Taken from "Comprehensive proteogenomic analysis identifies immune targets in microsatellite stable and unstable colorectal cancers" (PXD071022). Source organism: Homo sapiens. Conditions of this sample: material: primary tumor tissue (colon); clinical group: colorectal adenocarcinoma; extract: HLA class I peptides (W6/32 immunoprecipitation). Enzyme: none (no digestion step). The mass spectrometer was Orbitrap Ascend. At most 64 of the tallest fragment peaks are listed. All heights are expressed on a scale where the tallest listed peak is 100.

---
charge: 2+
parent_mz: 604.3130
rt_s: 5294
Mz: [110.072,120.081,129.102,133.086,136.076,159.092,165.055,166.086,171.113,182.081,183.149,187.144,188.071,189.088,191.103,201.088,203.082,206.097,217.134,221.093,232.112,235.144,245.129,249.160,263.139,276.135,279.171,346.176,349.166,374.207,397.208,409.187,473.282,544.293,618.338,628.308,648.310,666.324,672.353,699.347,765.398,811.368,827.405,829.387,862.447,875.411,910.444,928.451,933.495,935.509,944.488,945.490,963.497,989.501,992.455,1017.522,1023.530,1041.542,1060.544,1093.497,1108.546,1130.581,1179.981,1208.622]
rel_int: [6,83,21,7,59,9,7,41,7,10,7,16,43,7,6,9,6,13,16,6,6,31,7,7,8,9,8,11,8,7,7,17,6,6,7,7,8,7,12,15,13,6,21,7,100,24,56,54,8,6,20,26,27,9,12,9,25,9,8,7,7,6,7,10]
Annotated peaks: 120.08 is imm(F) | 136.08 is imm(Y) | 159.09 is imm(W) | 191.10 is y2 | 217.13 is a2 | 245.13 is b2 | 346.18 is b3 | 672.35 is internal PPYWK | 765.40 is y6 | 862.45 is y7 | 945.49 is y8-H2O | 963.50 is y8 | 1017.52 is b8 | 1060.54 is y9
Leading candidate: FPTPPYWKTA
How sure: 98%
Modifications: none
Theoretical neutral mass: 1206.6073 Da
Precursor error: +3.4 ppm
Bonds covered: 5 of 9
Measured neutral mass: 1206.611 Da
Further peaks fit a co-eluting peptide: VYLDHAGATLF (2+, m/z 603.81): 166.09 is y1 | 263.14 is b2 | 279.17 is y2 | 628.31 is b5 | 699.35 is b6 | 827.41 is b8 | 928.45 is b9 | 944.49 is y9 | 1041.54 is b10